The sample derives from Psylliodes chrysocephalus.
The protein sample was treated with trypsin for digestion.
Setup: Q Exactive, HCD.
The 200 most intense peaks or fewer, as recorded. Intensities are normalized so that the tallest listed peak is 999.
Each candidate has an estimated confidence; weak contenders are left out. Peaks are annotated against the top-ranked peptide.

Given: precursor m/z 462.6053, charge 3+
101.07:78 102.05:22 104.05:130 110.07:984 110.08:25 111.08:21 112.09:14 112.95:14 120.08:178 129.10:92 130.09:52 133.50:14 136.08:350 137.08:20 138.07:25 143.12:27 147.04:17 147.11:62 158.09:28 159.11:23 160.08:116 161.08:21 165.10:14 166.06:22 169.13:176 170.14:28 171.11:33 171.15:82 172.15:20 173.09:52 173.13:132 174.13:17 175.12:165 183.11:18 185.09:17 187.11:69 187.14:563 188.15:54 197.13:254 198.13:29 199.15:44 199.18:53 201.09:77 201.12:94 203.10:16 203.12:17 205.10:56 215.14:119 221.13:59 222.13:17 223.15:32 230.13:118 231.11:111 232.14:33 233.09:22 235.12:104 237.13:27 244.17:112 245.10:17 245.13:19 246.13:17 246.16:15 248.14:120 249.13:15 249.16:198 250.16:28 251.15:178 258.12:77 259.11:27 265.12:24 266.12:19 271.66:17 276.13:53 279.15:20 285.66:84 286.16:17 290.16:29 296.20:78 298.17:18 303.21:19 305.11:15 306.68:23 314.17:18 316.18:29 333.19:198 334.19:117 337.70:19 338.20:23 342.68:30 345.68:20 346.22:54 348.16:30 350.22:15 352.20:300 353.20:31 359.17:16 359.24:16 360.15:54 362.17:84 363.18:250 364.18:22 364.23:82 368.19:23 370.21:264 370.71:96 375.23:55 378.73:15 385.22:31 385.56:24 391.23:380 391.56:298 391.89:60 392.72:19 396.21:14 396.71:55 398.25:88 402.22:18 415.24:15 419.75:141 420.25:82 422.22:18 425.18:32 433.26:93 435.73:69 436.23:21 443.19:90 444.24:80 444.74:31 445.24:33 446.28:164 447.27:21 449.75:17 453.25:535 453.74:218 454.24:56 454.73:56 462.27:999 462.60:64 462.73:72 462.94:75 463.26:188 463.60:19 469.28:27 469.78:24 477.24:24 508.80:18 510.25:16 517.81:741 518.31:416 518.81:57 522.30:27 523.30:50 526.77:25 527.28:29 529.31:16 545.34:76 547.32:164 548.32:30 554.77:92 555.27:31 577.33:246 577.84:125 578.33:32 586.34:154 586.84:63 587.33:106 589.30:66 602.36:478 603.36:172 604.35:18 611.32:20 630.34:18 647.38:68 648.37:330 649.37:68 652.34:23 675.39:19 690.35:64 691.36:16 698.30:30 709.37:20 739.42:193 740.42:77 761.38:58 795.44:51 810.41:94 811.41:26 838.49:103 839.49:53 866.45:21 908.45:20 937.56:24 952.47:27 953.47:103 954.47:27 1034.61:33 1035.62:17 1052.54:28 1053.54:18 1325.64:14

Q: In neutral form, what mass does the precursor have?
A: Computed: 1384.794 Da. Method: (m/z − 1.00728) × 3.

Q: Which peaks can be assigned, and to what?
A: 110.07 imm H, 111.08 imm H iso1, 112.09 imm R-NH3, 143.12 internal GI-CO, 158.09 y1-NH3, 171.11 internal GI, 171.15 internal VV-CO, 172.15 internal VV-CO iso1, 173.13 internal LS-CO, 174.13 internal LS-CO iso1, 175.12 y1, 183.11 internal LS-H2O, 187.14 a2, 188.15 a2 iso1, 197.13 b2-H2O, 198.13 b2-H2O iso1, 199.15 internal VV, 201.12 internal LS, 215.14 b2, 223.15 internal LH-CO, 235.12 internal HP, 237.13 internal VH, 245.13 y2-NH3, 251.15 internal LH, 296.20 internal PVV, 334.19 internal HPV, 352.20 b3, 353.20 b3 iso1, 370.21 y7 2+, 370.71 y7 2+ iso1, 375.23 y3, 391.23 y11 3+, 391.56 y11 3+ iso1, 391.89 y11 3+ iso2, 392.72 b7 2+, 419.75 y8 2+, 420.25 y8 2+ iso1, 433.26 internal HPVV, 447.27 internal LHPV, 449.75 b9 2+, 462.60 p 3+, 462.94 p 3+ iso1, 469.28 y9 2+, 469.78 y9 2+ iso1, 508.80 y10-H2O 2+, 517.81 y10 2+, 518.31 y10 2+ iso1, 518.81 y10 2+ iso2, 545.34 y5, 577.33 y11-H2O 2+, 577.84 y11-H2O 2+ iso1, 578.33 y11-H2O 2+ iso2, 586.34 y11 2+, 586.84 y11 2+ iso1, 602.36 y6, 603.36 y6 iso1, 647.38 b6, 739.42 y7, 740.42 y7 iso1, 838.49 y8, 839.49 y8 iso1, 937.56 y9, 1034.61 y10, 1035.62 y10 iso1

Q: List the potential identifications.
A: TLHPVVHGGILSR (high)
Probable second peptide in the scan: QFTTLTGR, 2+, precursor 462.25. Ions: 232.14 y2, 276.13 b2, 333.19 y3, 446.28 y4, 547.32 y5, 648.37 y6, 795.44 y7